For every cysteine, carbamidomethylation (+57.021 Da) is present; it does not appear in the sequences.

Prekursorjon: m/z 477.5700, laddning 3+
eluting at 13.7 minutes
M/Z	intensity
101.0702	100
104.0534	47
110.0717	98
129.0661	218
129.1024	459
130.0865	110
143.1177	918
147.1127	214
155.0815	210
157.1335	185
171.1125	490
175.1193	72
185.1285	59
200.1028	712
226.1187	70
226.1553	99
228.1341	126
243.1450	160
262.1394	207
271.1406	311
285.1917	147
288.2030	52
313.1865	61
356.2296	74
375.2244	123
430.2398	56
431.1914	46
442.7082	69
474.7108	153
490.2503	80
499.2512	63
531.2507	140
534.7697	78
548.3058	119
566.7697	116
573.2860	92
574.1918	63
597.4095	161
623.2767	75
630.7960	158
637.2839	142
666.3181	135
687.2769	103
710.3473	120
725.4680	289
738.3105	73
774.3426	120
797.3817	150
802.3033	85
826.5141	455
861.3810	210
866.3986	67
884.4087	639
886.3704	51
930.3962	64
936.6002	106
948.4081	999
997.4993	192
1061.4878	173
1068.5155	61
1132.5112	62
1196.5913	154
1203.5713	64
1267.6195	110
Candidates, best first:
1. VAGAAISSHM[Oxidation]DIDK, very high
Theoretical neutral mass: 1429.6871 Da | Error: +0.7 ppm | Explained intensity: 76% | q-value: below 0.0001 | Protein match: Aldehyde dehydrogenase (SMACR_08869, A0A8S8ZEQ2) | Residues: 225-238 | Taxon: Sordaria macrospora | Observed mass: 1429.688 Da
Peaks accounted for: int(AG-CO) (101.0702), M immonium (104.0534), H immonium (110.0717), int(AG) (129.0661), y1-H2O (129.1024), y1-NH3 (130.0865), a2 (143.1177), y1 (147.1127), int(AI-CO) (157.1335), b2 (171.1125), int(AI) (185.1285), int(AGA) (200.1028), b3 (228.1341), y2 (262.1394), int(AGAA) (271.1406), int(GAAI) (313.1865), y3 (375.2244), y7^2 (431.1914), y8-CH4SO^2 (442.7082), y8^2 (474.7108), y4 (490.2503), y9-CH4SO^2 (499.2512), y9^2 (531.2507), y10-CH4SO^2 (534.7697), y10^2 (566.7697), y5-CH4SO (573.2860), y12^2 (630.7960), y5 (637.2839), y13^2 (666.3181), y6-CH4SO (710.3473), y6 (774.3426), y7-CH4SO (797.3817), y7 (861.3810), y8-CH4SO (884.4087), y8-H2O (930.3962), y8 (948.4081), y9-CH4SO (997.4993), y9 (1061.4878), y12-CH4SO (1196.5913), y11 (1203.5713), y13-CH4SO (1267.6195)

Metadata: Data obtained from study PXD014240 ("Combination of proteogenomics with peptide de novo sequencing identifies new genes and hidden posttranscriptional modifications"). The sample derives from Sordaria macrospora. Sample details: strain: R19027 (wild type); genotype: wild type; genome: PRJNA391581; material: mycelium; time: 7 days; medium: BMM liquid medium; method: trypsin digestion, pH 8. Digestion was done with trypsin.